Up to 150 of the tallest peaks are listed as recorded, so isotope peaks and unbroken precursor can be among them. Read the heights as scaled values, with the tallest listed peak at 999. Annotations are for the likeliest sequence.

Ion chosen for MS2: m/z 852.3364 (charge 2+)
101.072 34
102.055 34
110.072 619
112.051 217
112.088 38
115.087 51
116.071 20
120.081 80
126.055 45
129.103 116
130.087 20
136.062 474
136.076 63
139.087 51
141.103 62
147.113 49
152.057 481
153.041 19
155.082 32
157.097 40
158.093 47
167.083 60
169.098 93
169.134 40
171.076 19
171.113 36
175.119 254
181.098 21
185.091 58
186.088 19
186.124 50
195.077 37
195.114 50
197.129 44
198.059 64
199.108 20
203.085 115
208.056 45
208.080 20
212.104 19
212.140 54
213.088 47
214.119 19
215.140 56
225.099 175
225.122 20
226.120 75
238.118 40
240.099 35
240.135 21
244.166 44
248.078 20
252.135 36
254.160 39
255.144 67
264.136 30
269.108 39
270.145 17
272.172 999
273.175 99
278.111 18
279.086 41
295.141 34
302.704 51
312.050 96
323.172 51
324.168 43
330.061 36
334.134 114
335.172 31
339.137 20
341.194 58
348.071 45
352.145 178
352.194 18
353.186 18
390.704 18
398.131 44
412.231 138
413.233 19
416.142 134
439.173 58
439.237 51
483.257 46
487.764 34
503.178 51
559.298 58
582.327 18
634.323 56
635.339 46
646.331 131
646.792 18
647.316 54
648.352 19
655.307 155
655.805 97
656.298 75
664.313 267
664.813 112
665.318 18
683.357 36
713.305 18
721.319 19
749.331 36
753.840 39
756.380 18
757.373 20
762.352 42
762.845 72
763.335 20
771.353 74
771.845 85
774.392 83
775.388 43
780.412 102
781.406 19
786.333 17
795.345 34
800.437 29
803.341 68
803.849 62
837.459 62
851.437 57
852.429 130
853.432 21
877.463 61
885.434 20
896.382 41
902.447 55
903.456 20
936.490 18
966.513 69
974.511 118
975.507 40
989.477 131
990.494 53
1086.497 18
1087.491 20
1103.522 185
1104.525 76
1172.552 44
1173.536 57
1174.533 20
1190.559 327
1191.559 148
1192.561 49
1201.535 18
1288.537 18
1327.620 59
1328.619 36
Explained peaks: [(175.119, "y1"), (272.172, "y2"), (439.173, "y3"), (1288.537, "y11"), (713.305, "y12^2+"), (279.086, "b2"), (416.142, "b3"), (503.178, "b4"), (158.093, "y1-NH3"), (254.160, "y2-H2O"), (255.144, "y2-NH3"), (341.194, "y3-H3PO4"), (412.231, "y4-H3PO4"), (559.298, "y5-H3PO4"), (646.331, "y6-H3PO4"), (774.392, "y7-H3PO4"), (902.447, "y8-H3PO4"), (989.477, "y9-H3PO4"), (1103.522, "y10-H3PO4"), (1190.559, "y11-H3PO4"), (1327.620, "y12-H3PO4"), (664.313, "y12-H3PO4^2+"), (352.145, "b3-CH4SO"), (398.131, "b3-H2O"), (896.382, "b8-CH4SO"), (803.341, "parent-H3PO4^2+"), (225.099, "int. HS"), (269.108, "int. MH"), (339.137, "int. HSN"), (101.072, "immonium Q"), (110.072, "immonium H"), (112.088, "immonium R-NH3"), (120.081, "immonium F"), (273.175, "y2 isotope"), (413.233, "y4-H3PO4 isotope"), (664.813, "y12-H3PO4^2+ isotope"), (665.318, "y12-H3PO4^2+ 2nd isotope"), (775.388, "y7-H3PO4 isotope"), (803.849, "parent-H3PO4^2+ isotope"), (903.456, "y8-H3PO4 isotope"), (990.494, "y9-H3PO4 isotope"), (1104.525, "y10-H3PO4 isotope"), (1191.559, "y11-H3PO4 isotope"), (1192.561, "y11-H3PO4 2nd isotope"), (1328.619, "y12-H3PO4 isotope")]
Match: M(ox)MHSNSQQSFAS(ph)PR
Certainty: likely
Runners-up: MM(ox)HSNSQQSFAS(ph)PR [long shot]
Localization is not certain.
Observed mass: 1702.658 Da

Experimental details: Sample species: Neurospora crassa. Spectra were acquired on Q Exactive.